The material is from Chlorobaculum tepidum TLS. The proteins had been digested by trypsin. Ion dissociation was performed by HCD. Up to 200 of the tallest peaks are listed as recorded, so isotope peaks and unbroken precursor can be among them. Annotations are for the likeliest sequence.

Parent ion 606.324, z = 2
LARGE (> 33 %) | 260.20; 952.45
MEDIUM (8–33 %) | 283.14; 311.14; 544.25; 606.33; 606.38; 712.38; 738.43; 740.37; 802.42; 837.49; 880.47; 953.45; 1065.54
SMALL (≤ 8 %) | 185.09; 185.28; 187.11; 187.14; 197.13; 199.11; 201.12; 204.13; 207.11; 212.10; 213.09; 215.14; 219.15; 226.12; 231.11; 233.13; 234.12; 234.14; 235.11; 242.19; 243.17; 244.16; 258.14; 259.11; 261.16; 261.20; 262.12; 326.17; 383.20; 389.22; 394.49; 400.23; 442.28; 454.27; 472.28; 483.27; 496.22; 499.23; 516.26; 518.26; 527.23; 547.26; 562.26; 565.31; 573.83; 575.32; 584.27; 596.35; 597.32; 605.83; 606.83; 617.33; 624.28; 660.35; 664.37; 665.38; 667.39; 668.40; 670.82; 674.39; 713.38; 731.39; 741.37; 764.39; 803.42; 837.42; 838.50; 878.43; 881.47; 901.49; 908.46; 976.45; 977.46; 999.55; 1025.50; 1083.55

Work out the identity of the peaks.
185.09  int PD-CO
197.13  int PV
213.09  int PD
231.11  a2
242.19  y2-H2O
243.17  y2-NH3
259.11  b2
260.20  y2
261.20  y2 iso1
326.17  int PDL
383.20  int ERP
454.27  y4-H2O
472.28  y4
516.26  a4
527.23  b4-NH3
544.25  b4
597.32  precursor-H2O²⁺
606.33  precursor²⁺
606.83  precursor²⁺ iso1
624.28  b5-NH3
668.40  y6
712.38  a6
713.38  a6 iso1
740.37  b6
741.37  b6 iso1
837.42  b7
952.45  b8
953.45  b8 iso1
1065.54  b9

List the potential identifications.
(pyro)-QFERPVPDLK
ID confidence: confident
Another precursor seems to contribute: VSFNFVEQGGK, charge 2, m/z 606.31; its peaks: b2 187.11, y2 204.13, y3 261.16, y4 389.22, y5 518.26, y6 617.33, y7 764.39, y8 878.43, y9 1025.50